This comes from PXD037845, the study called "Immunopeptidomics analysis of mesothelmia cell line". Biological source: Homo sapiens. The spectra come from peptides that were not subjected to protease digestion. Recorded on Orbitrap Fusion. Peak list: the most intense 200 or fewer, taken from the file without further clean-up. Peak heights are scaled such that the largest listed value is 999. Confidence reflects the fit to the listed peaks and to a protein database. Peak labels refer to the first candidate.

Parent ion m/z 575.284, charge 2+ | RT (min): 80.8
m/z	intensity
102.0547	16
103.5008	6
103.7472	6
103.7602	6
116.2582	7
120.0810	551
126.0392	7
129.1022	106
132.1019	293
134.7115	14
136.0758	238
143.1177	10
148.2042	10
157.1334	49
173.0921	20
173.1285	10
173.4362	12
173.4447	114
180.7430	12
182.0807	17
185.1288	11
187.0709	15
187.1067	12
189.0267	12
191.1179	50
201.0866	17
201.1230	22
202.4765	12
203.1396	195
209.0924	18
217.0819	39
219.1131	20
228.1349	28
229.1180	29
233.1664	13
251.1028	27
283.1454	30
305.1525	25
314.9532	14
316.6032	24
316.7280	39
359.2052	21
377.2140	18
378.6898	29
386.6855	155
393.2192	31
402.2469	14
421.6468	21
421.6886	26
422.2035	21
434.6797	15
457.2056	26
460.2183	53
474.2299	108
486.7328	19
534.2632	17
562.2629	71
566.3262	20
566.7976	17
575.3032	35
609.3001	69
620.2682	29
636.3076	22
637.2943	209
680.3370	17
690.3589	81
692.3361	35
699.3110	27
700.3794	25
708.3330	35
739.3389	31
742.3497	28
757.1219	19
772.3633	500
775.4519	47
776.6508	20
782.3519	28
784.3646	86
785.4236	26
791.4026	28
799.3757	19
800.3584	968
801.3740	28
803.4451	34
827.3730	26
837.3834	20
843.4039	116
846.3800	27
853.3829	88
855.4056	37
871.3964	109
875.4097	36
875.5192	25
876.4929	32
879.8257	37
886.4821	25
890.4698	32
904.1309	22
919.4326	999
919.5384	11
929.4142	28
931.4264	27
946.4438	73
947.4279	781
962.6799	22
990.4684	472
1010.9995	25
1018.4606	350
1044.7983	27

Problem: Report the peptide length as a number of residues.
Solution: The peptide is 9 residues long.

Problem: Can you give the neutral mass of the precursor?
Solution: First m/z − 1.00728, then × 2: 1148.553 Da.

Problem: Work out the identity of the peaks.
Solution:
919.4326 a7
800.3584 b6
947.4279 b7
120.0810 immonium F
772.3633 a6
990.4684 a8
1018.4606 b8
132.1019 y1
136.0758 immonium Y
637.2943 b5
203.1396 y2
474.2299 b4
609.3001 a5
191.1179 int. FA-CO
620.2682 b5-NH3
929.4142 b7-H2O
782.3519 b6-H2O
457.2056 b4-NH3
359.2052 b3
219.1131 int. FA
185.1288 y2-H2O

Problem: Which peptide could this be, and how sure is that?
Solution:
1. TTRDYYFAL [confident]

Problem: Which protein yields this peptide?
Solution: Glycogen phosphorylase, liver form (PYGL, P06737), residues 48 to 56.

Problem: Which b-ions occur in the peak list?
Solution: b3, b4, b5, b6, b7 and b8.

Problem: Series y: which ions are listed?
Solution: y1 and y2.